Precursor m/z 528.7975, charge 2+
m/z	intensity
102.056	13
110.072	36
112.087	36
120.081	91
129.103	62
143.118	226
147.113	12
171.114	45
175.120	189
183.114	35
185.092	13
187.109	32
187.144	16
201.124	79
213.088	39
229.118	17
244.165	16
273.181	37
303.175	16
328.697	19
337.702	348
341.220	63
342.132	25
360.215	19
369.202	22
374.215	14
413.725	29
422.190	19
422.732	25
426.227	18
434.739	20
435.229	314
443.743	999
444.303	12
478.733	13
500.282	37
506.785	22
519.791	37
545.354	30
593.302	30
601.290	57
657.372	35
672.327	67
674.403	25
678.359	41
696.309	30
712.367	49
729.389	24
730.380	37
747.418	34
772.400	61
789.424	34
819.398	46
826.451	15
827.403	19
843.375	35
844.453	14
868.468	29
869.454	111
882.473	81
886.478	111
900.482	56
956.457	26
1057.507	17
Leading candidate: GLPDETLRR
Conf.: 99%
Formula: C44H77N15O15
Error: +7.6 ppm
Bonds covered: 7 of 8
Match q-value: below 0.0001
Source protein: HD domain protein (DVU_2903, Q727F2)
Location: 144-152
Species: Nitratidesulfovibrio vulgaris
Peak annotations:
102.056	13	Imm-E
110.072	36	?
112.087	36	Imm-R-NH3
120.081	91	?
129.103	62	?
143.118	226	a2
147.113	12	?
171.114	45	b2
175.120	189	y1
183.114	35	?
185.092	13	PD-CO internal
187.109	32	?
187.144	16	?
201.124	79	?
213.088	39	PD internal
229.118	17	?
244.165	16	?
273.181	37	y4++
303.175	16	?
328.697	19	y5-H2O++
337.702	348	y5++
341.220	63	?
342.132	25	PDE internal
360.215	19	?
369.202	22	?
374.215	14	?
413.725	29	?
422.190	19	?
422.732	25	?
426.227	18	?
434.739	20	y7-H2O++
435.229	314	y7-NH3++
443.743	999	y7++
444.303	12	y3
478.733	13	?
500.282	37	y8++
506.785	22	?
519.791	37	precursor-H2O++
545.354	30	y4
593.302	30	?
601.290	57	?
657.372	35	y5-NH3
672.327	67	?
674.403	25	y5
678.359	41	?
696.309	30	?
712.367	49	PDETLR internal
729.389	24	?
730.380	37	?
747.418	34	?
772.400	61	y6-NH3
789.424	34	y6
819.398	46	?
826.451	15	?
827.403	19	?
843.375	35	?
844.453	14	?
868.468	29	y7-H2O
869.454	111	y7-NH3
882.473	81	b8
886.478	111	y7
900.482	56	?
956.457	26	?
1057.507	17	?
Further peaks fit a co-eluting peptide: EVGIKTHFATMGHR (3+, m/z 528.61): 229.118 is b2, 369.202 is y3, 601.290 is y5, 672.327 is y6, 819.398 is y7, 956.457 is y8, 1057.507 is y9

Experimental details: The study covers Nitratidesulfovibrio vulgaris str. Hildenborough and Methanococcus maripaludis S2. Conditions of this sample: material: whole cells; medium: CCMA medium, anaerobic, 37 °C; time: stationary phase. Digestion of the proteins employed trypsin. Spectra were recorded on Orbitrap Exploris 480 using HCD fragmentation.